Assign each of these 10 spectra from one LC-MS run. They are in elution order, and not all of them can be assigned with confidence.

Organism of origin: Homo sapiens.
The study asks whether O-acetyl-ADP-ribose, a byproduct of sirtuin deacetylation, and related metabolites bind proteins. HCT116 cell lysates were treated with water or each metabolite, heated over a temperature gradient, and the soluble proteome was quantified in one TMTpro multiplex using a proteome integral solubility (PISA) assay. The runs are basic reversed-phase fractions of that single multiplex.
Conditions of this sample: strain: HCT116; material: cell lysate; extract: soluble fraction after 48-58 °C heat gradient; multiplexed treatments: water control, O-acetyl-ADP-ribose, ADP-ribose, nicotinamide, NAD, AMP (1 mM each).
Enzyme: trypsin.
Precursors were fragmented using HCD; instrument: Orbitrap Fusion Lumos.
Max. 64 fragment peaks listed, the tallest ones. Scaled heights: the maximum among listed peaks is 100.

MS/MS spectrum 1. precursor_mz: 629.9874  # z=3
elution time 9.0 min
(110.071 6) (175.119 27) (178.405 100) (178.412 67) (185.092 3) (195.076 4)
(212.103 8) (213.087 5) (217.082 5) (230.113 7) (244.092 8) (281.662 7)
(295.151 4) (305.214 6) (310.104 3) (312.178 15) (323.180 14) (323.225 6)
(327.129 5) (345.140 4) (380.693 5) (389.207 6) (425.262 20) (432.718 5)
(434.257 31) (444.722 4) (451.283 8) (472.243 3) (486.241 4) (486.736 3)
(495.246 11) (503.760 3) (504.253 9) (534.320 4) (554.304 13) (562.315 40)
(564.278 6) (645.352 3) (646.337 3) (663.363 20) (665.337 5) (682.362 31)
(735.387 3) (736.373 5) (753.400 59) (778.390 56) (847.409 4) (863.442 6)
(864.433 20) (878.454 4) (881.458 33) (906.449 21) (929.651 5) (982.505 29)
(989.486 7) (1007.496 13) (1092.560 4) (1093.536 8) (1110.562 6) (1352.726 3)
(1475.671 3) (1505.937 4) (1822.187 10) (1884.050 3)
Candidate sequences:
1. (tmtpro)-EQTDQTQAQELHR: 99%
Theoretical neutral mass: 1886.9407 Da; Precursor mass error: -0.2 ppm; Backbone bonds with an ion: 12 of 12; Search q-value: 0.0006
Matched peaks: y6+ at 753.400 | b4+ at 778.390 | b2+ at 562.315 | y7+ at 881.458 | b1+ at 434.257 | y5+ at 682.362 | y8+ at 982.505 | y1+ at 175.119 | b5+ at 906.449 | y7-NH3+ at 864.433 | y3+ at 425.262 | b3+ at 663.363 | y2+ at 312.178 | b6+ at 1007.496 | y4+ at 554.304 | y9-NH3+ at 1093.536 | int(QT-H2O) at 212.103 | int(DQ) at 244.092 | b6-H2O+ at 989.486 | int(QT) at 230.113 | y7-H2O+ at 863.442 | y9+ at 1110.562 | imm H at 110.071 | intact tag at 305.214 | y5-NH3+ at 665.337 | y6-NH3+ at 736.373 | int(TD) at 217.082 | y7-NH3++ at 432.718 | int(QTD-H2O) at 327.129 | a2+ at 534.320 | int(QTD) at 345.140 | y9-H2O+ at 1092.560 | a5+ at 878.454 | y2-NH3+ at 295.151 | b3-H2O+ at 645.352 | y6-H2O+ at 735.387 | b3-NH3+ at 646.337

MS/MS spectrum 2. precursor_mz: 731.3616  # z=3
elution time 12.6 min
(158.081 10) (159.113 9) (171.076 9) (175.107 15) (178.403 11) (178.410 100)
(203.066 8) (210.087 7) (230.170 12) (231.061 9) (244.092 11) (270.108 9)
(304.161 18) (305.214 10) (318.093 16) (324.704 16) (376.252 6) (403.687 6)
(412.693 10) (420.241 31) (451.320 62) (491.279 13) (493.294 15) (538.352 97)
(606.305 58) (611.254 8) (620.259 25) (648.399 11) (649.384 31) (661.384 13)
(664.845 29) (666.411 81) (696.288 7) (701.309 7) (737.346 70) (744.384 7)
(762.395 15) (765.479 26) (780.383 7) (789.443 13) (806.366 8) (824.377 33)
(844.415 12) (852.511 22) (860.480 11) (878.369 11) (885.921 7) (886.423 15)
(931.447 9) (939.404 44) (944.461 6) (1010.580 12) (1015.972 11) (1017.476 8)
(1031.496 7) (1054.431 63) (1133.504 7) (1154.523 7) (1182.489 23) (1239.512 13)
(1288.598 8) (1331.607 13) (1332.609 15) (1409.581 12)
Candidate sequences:
1. (tmtpro)-ADDMSDDQGTSVQSK(tmtpro): 99%
Theoretical neutral mass: 2191.0560 Da; Precursor mass error: +3.2 ppm; Backbone bonds with an ion: 14 of 14; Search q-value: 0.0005
Matched peaks: y2+ at 538.352 | y3+ at 666.411 | b4+ at 737.346 | b7+ at 1054.431 | y1+ at 451.320 | b3+ at 606.305 | b6+ at 939.404 | b5+ at 824.377 | y3-NH3+ at 649.384 | y4+ at 765.479 | b8+ at 1182.489 | y5+ at 852.511 | y3-H2O++ at 324.704 | int(SDD) at 318.093 | b9+ at 1239.512 | b2+ at 491.279 | b11-H2O+ at 1409.581 | y7+ at 1010.580 | int(DQ) at 244.092 | y3-H2O+ at 648.399 | intact tag at 305.214 | int(DD) at 231.061 | b5-H2O+ at 806.366 | int(SD) at 203.066 | b1+ at 376.252

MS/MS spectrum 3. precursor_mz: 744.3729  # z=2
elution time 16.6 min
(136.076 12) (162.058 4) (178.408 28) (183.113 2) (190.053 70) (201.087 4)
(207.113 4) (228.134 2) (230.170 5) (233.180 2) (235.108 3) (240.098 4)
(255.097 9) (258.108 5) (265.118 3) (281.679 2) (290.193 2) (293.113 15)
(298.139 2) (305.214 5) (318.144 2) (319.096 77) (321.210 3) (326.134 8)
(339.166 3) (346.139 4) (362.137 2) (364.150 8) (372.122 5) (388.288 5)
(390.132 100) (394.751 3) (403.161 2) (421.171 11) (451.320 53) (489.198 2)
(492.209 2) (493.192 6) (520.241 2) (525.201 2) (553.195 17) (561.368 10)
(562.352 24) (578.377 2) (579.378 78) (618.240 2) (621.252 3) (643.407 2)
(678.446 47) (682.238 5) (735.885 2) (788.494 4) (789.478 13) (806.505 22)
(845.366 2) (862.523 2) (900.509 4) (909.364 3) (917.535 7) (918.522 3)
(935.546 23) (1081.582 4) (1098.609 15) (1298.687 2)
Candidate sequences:
1. (ac)-M(ox)EAYEQVQK(tmtpro): 99%
Theoretical neutral mass: 1486.7298 Da; Precursor mass error: +0.9 ppm; Backbone bonds with an ion: 8 of 8; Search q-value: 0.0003
Matched peaks: b3+ at 390.132 | y2+ at 579.378 | b2+ at 319.096 | b1+ at 190.053 | y1+ at 451.320 | y3+ at 678.446 | y2-NH3+ at 562.352 | y5+ at 935.546 | y4+ at 806.505 | b4+ at 553.195 | y6+ at 1098.609 | int(YE) at 293.113 | y4-NH3+ at 789.478 | imm Y at 136.076 | int(YEQ) at 421.171 | y2-H2O+ at 561.368 | b2-CH4SO+ at 255.097 | int(EAY) at 364.150 | b3-CH4SO+ at 326.134 | y5-H2O+ at 917.535 | int(EAYE) at 493.192 | intact tag at 305.214 | int(EQ) at 258.108 | b3-H2O+ at 372.122 | b5+ at 682.238 | int(EQ-H2O) at 240.098 | int(AY-CO) at 207.113 | a1+ at 162.058 | int(EAY-H2O) at 346.139 | int(EA) at 201.087 | y4-H2O+ at 788.494 | y6-NH3+ at 1081.582 | y5-NH3+ at 918.522 | int(AY) at 235.108 | int(YE-CO) at 265.118 | b7+ at 909.364 | int(QV) at 228.134 | b7-CH4SO+ at 845.366 | a3+ at 362.137 | int(AYEQ) at 492.209 | b5-CH4SO+ at 618.240 | a4+ at 525.201 | y8+ at 1298.687 | int(YEQV) at 520.241 | int(YEQ-H2O) at 403.161 | b4-CH4SO+ at 489.198

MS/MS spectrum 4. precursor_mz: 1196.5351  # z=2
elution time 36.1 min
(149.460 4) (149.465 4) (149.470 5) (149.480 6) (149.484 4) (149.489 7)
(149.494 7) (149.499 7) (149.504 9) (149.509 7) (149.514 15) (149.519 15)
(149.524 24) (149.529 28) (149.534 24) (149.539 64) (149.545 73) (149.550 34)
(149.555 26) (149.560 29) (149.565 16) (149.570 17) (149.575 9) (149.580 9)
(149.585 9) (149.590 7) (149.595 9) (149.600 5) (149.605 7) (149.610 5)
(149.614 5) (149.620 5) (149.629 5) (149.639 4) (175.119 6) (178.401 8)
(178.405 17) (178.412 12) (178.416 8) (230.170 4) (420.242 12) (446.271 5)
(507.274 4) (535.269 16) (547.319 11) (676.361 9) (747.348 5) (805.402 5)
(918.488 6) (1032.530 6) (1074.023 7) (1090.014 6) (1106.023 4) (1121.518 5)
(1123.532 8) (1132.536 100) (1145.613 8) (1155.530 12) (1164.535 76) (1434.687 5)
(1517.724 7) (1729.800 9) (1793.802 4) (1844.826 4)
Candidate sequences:
1. (tmtpro)-DDM(ox)EM(ox)C(cam)ELNLEETGLTR: 90%
Theoretical neutral mass: 2391.0565 Da; Precursor mass error: -0.3 ppm; Backbone bonds with an ion: 11 of 16; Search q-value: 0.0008
Matched peaks: prec-CH4SO++ at 1164.535 | b2+ at 535.269 | b1+ at 420.242 | y5+ at 547.319 | y6+ at 676.361 | y10+ at 1145.613 | y13-CH4SO+ at 1517.724 | y1+ at 175.119 | y8+ at 918.488 | y9+ at 1032.530 | y12+ at 1434.687 | b4-CH4SO+ at 747.348 | y7+ at 805.402 | y4+ at 446.271 | y15-CH4SO+ at 1793.802 | a2+ at 507.274

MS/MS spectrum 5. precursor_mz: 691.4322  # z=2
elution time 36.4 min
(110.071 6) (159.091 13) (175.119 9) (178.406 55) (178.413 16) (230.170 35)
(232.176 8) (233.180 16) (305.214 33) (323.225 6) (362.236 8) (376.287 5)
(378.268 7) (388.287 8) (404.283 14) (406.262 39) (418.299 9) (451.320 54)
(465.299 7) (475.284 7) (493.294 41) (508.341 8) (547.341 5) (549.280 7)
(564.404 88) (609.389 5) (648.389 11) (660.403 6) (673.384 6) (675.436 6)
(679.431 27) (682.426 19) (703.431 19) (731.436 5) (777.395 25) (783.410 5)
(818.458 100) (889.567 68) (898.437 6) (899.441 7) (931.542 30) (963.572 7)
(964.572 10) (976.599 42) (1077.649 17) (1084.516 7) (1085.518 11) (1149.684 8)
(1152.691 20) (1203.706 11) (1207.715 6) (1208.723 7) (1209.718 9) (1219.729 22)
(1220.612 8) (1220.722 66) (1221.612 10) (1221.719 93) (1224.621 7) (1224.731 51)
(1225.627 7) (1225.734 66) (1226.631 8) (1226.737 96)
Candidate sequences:
1. (tmtpro)-TSPLDLK(tmtpro): 95%
Theoretical neutral mass: 1380.8474 Da; Precursor mass error: +1.8 ppm; Backbone bonds with an ion: 5 of 6; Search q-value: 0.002
Matched peaks: b5+ at 818.458 | y2+ at 564.404 | y5+ at 889.567 | y1+ at 451.320 | y6+ at 976.599 | b2+ at 493.294 | b1+ at 406.262 | intact tag at 305.214 | b6+ at 931.542 | y3+ at 679.431 | b4+ at 703.431 | prec-H2O++ at 682.426 | a2+ at 465.299 | b2-H2O+ at 475.284 | a1+ at 378.268 | a4+ at 675.436

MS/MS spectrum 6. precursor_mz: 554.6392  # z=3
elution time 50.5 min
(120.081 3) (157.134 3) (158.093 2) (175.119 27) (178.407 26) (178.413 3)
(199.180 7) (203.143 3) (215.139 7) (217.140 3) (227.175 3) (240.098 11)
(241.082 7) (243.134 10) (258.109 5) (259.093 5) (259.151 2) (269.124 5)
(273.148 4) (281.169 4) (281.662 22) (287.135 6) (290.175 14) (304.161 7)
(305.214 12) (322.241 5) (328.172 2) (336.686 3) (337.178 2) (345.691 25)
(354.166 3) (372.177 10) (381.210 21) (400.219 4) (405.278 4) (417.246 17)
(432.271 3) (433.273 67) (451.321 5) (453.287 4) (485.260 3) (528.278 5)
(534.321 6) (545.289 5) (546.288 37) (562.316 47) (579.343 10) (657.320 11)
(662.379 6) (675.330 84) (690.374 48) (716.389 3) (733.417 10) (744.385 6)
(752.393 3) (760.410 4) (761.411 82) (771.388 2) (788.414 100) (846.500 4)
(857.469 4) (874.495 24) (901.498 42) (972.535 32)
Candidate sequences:
1. (tmtpro)-QEQALLEEIER: 99%
Theoretical neutral mass: 1660.8957 Da; Precursor mass error: +0.1 ppm; Backbone bonds with an ion: 10 of 10; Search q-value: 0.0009
Matched peaks: y6+ at 788.414 | y5+ at 675.330 | b4+ at 761.411 | b1+ at 433.273 | b3+ at 690.374 | b2+ at 562.316 | y7+ at 901.498 | y4+ at 546.288 | y8+ at 972.535 | y1+ at 175.119 | b5+ at 874.495 | y3+ at 417.246 | intact tag at 305.214 | int(EQ-H2O) at 240.098 | y5-H2O+ at 657.320 | int(LE) at 243.134 | int(LEE) at 372.177 | a4+ at 733.417 | int(EE-H2O) at 241.082 | int(LL-CO) at 199.180 | y2+ at 304.161 | int(LE-CO) at 215.139 | a3+ at 662.379 | b4-NH3+ at 744.385 | y2-NH3+ at 287.135 | a2+ at 534.321 | y4-H2O+ at 528.278 | int(EE) at 259.093 | b2-NH3+ at 545.289 | int(EQ) at 258.109 | b5-NH3+ at 857.469 | a1+ at 405.278 | y3-NH3+ at 400.219 | a5+ at 846.500 | int(LL) at 227.175 | int(LLEE) at 485.260 | int(LEE-H2O) at 354.166 | y1-NH3+ at 158.093 | y6-NH3+ at 771.388

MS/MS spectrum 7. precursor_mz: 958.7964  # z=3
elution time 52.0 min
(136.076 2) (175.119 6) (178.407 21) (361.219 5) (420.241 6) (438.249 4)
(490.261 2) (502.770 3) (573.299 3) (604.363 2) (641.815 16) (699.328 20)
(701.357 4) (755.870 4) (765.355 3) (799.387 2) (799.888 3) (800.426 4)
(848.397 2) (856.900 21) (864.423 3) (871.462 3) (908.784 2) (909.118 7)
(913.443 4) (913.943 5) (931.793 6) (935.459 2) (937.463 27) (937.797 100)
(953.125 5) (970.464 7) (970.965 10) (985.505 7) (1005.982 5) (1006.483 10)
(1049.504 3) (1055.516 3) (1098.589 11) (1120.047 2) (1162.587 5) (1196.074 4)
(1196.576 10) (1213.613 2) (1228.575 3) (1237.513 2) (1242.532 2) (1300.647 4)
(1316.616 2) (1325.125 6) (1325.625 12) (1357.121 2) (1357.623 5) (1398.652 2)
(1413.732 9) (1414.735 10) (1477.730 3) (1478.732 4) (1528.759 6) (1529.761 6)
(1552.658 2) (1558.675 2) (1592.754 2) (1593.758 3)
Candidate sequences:
1. (tmtpro)-DALRDEYDDLSDLNAVQM(ox)ESVR: 99%
Theoretical neutral mass: 2873.3674 Da; Precursor mass error: -0.0 ppm; Backbone bonds with an ion: 16 of 21; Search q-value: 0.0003
Matched peaks: prec-CH4SO+++ at 937.463 | b12++ at 856.900 | b9++ at 699.328 | b8++ at 641.815 | y10-CH4SO+ at 1098.589 | y13-CH4SO+ isotope at 1414.735 | b14++ isotope at 970.965 | b15++ isotope at 1006.483 | y13-CH4SO+ at 1413.732 | y9-CH4SO+ at 985.505 | b14++ at 970.464 | y14-CH4SO+ isotope at 1529.761 | b1+ at 420.241 | y14-CH4SO+ at 1528.759 | y1+ at 175.119 | b13++ isotope at 913.943 | b15++ at 1005.982 | y3+ at 361.219 | prec-NH3+++ at 953.125 | y10+ at 1162.587 | y13+ isotope at 1478.732 | b5++ at 438.249 | y6-CH4SO+ at 701.357 | y7-CH4SO+ at 800.426 | b13++ at 913.443 | y12-CH4SO+ at 1300.647 | b10++ at 755.870 | y8-CH4SO+ at 871.462 | y13+ at 1477.730 | y14+ isotope at 1593.758 | b16++ at 1055.516 | y9+ at 1049.504 | y6+ at 765.355 | b11++ isotope at 799.888 | b6++ at 502.770 | y5-CH4SO+ at 573.299 | y7+ at 864.423 | y11-CH4SO+ at 1213.613 | y14+ at 1592.754 | b11++ at 799.387 | b3+ at 604.363 | y4+ at 490.261 | y8+ at 935.459 | imm Y at 136.076

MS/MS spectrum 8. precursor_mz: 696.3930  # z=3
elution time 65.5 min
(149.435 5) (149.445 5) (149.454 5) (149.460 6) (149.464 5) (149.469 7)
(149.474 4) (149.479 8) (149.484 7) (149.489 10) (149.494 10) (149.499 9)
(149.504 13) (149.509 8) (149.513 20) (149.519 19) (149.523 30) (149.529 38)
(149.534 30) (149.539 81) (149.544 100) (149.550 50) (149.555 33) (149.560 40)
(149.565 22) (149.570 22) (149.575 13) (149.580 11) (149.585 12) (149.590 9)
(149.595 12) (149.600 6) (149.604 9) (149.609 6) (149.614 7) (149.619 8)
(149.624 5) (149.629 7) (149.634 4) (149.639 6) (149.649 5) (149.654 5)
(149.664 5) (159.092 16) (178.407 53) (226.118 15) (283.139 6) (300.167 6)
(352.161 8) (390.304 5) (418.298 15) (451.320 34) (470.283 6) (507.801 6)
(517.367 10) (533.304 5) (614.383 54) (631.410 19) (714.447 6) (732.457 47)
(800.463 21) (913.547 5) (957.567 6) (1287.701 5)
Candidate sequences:
1. (tmtpro)-IVNTPQGC(cam)LWYK(tmtpro): 99%
Theoretical neutral mass: 2086.1531 Da; Precursor mass error: +2.0 ppm; Backbone bonds with an ion: 9 of 11; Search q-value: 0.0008
Matched peaks: y2+ at 614.383 | b4+ at 732.457 | y1+ at 451.320 | y3+ at 800.463 | b3+ at 631.410 | imm W at 159.092 | b1+ at 418.298 | b2+ at 517.367 | int(PQG) at 283.139 | b6+ at 957.567 | b4-H2O+ at 714.447 | a1+ at 390.304 | b9+ at 1287.701 | y4+ at 913.547

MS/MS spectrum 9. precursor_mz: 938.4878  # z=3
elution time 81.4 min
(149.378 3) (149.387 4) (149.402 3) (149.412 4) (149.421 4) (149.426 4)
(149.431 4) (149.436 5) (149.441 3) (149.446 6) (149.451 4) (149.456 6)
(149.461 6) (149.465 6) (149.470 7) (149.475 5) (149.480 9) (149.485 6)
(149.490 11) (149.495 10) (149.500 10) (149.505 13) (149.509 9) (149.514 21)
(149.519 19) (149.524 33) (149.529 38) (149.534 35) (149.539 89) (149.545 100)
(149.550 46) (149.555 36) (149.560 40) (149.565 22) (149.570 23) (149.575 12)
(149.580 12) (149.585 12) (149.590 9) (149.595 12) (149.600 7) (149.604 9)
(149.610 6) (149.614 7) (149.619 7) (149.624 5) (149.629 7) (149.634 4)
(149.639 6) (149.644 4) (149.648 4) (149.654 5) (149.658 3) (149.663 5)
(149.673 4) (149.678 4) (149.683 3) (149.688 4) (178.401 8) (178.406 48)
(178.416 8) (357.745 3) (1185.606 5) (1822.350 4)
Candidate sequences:
1. (tmtpro)-INPIYDALSYSSPSDSYQGK(tmtpro): 60%
2. something unlisted: 40%
Matched peaks: y8+ at 1185.606

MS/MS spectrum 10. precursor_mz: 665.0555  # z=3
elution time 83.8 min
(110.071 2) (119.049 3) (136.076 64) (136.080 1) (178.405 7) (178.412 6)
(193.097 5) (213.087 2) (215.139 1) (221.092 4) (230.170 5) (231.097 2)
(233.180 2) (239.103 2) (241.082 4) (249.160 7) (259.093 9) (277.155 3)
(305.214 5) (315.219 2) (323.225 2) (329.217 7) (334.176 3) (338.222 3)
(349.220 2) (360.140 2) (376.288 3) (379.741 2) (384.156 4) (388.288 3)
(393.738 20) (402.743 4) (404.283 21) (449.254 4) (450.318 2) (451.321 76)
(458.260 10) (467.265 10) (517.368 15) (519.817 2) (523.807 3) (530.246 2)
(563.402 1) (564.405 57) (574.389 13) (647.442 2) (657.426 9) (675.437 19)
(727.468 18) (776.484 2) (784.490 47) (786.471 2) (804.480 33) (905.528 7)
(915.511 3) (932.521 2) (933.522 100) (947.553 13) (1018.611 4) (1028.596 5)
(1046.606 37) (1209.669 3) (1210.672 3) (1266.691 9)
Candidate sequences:
1. (tmtpro)-VLGTEELYGYLK(tmtpro): 99%
Theoretical neutral mass: 1992.1429 Da; Precursor mass error: +0.9 ppm; Backbone bonds with an ion: 11 of 11; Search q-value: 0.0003
Matched peaks: b6+ at 933.522 | y1+ at 451.321 | imm Y at 136.076 | y2+ at 564.405 | y4+ at 784.490 | b7+ at 1046.606 | b5+ at 804.480 | b1+ at 404.283 | b4+ at 675.437 | y3+ at 727.468 | b2+ at 517.368 | y5+ at 947.553 | b3+ at 574.389 | b4-H2O+ at 657.426 | b9+ at 1266.691 | int(EE) at 259.093 | int(LY-CO) at 249.160 | a6+ at 905.528 | intact tag at 305.214 | int(YG-CO) at 193.097 | b7-H2O+ at 1028.596 | int(YG) at 221.092 | a7+ at 1018.611 | int(YGY) at 384.156 | int(EE-H2O) at 241.082 | b6-H2O+ at 915.511 | a1+ at 376.288 | int(LYG) at 334.176 | int(LY) at 277.155 | b8+ isotope at 1210.672 | b8+ at 1209.669 | a5+ at 776.484 | int(TEE) at 360.140 | int(TE) at 231.097 | b5-H2O+ at 786.471 | a4+ at 647.442 | int(TE-H2O) at 213.087